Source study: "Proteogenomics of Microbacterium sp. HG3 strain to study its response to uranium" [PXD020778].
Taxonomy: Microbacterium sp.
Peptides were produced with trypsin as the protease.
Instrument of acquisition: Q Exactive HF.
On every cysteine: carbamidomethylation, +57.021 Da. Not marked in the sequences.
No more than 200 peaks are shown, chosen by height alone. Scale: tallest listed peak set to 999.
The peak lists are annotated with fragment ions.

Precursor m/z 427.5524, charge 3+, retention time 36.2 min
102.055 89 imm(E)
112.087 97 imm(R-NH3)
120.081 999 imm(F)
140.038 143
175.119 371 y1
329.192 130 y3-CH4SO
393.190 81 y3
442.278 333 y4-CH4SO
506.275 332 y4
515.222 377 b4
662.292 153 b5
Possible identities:
1. RDENFLIM(+15.99)AR	99%
Modified residues: oxidation on M8 | Calculated monoisotopic mass: 1279.6343 Da | Explained intensity: 95% | Backbone bonds with an ion: 5 of 9 | Protein: Methylisocitrate lyase (prpB, A0AAD3ZYM9) | Order not shown by the fragments: R1-N4, M8-A9